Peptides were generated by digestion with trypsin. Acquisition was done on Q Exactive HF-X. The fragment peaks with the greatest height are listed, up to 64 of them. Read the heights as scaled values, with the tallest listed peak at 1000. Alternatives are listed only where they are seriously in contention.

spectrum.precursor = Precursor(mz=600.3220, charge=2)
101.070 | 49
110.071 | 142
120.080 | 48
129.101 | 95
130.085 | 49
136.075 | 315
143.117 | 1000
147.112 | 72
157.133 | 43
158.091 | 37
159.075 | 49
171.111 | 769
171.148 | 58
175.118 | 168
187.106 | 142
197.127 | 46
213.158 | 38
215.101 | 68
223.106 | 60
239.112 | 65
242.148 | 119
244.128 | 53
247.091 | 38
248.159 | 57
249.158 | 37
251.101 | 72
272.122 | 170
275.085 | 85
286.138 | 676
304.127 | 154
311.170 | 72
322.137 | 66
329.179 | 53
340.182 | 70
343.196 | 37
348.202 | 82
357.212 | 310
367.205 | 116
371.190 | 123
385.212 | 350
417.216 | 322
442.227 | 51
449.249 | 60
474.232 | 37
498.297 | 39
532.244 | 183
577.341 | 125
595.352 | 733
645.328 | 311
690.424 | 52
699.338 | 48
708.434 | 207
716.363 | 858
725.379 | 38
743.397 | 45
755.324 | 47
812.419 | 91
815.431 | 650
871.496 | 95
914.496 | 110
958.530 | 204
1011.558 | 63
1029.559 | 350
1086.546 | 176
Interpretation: IGDVVALDNQR (prob. 99%)
Modified residues: none
Calculated monoisotopic mass: 1198.6306 Da
Backbone bonds with an ion: 9 of 10
Residues the ladder does not order: N9-Q10
Fragment assignments:
101.070 | 49 <immonium Q>
110.071 | 142 <?>
120.080 | 48 <?>
129.101 | 95 <?>
130.085 | 49 <?>
136.075 | 315 <?>
143.117 | 1000 <a2+>
147.112 | 72 <?>
157.133 | 43 <?>
158.091 | 37 <y1-NH3+>
159.075 | 49 <?>
171.111 | 769 <b2+>
171.148 | 58 <?>
175.118 | 168 <y1+>
187.106 | 142 <int(DV-CO)>
197.127 | 46 <?>
213.158 | 38 <?>
215.101 | 68 <int(DV)>
223.106 | 60 <?>
239.112 | 65 <?>
242.148 | 119 <?>
244.128 | 53 <?>
247.091 | 38 <?>
248.159 | 57 <?>
249.158 | 37 <?>
251.101 | 72 <?>
272.122 | 170 <int(GDV)>
275.085 | 85 <?>
286.138 | 676 <b3+>
304.127 | 154 <?>
311.170 | 72 <?>
322.137 | 66 <?>
329.179 | 53 <?>
340.182 | 70 <?>
343.196 | 37 <?>
348.202 | 82 <?>
357.212 | 310 <?>
367.205 | 116 <?>
371.190 | 123 <int(GDVV)>
385.212 | 350 <?>
417.216 | 322 <y3+>
442.227 | 51 <?>
449.249 | 60 <?>
474.232 | 37 <?>
498.297 | 39 <?>
532.244 | 183 <y4+>
577.341 | 125 <?>
595.352 | 733 <?>
645.328 | 311 <y5+>
690.424 | 52 <?>
699.338 | 48 <y6-NH3+>
708.434 | 207 <?>
716.363 | 858 <y6+>
725.379 | 38 <?>
743.397 | 45 <?>
755.324 | 47 <?>
812.419 | 91 <?>
815.431 | 650 <y7+>
871.496 | 95 <?>
914.496 | 110 <y8+>
958.530 | 204 <?>
1011.558 | 63 <?>
1029.559 | 350 <?>
1086.546 | 176 <y10+>